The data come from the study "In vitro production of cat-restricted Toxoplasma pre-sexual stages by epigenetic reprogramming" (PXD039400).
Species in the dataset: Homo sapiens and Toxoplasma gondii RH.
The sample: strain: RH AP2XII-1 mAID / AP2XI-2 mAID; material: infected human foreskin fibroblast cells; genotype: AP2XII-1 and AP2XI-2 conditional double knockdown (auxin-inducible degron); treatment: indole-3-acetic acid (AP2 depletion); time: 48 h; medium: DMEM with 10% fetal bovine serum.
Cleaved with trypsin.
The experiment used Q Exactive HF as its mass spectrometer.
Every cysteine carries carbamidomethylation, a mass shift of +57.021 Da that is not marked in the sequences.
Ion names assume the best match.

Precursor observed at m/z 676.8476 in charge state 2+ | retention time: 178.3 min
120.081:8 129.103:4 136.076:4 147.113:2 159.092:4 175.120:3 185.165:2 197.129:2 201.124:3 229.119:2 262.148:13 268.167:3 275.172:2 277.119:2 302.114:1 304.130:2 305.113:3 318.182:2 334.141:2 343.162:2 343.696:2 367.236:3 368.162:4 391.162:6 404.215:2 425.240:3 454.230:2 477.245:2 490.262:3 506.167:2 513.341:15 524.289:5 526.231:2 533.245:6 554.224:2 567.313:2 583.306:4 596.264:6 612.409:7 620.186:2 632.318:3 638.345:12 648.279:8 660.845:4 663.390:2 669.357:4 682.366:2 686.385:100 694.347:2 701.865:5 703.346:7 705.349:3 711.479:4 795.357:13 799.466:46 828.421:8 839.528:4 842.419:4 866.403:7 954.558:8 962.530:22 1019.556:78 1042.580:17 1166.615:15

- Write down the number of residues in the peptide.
  Number of residues: 12.

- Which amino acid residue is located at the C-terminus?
  Arginine [R].

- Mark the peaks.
  y1 at 175.12 | y2 at 262.15 | y4 at 490.26 | y6 at 686.39 | y6^2 at 343.70 | y7 at 799.47 | y8 at 962.53 | y9 at 1019.56 | y10 at 1166.62 | b3 at 334.14 | b4 at 391.16 | b5 at 554.22 | y6-17 at 669.36 | a5 at 526.23 | internal PV at 197.13 | internal ID-28 at 201.12 | internal ID at 229.12 | internal FGY at 368.16 | internal PVID at 425.24 | imm. F at 120.08 | imm. Y at 136.08

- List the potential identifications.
  DAFGYLPVIDSR
Assignment confidence: 0.99

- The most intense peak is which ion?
  The peak at m/z 686.385 is y6: the last 6 residues (PVIDSR), charge 1+.

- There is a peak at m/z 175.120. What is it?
  m/z 175.120 is assigned as y1, that is, the last residue (R), charge 1+.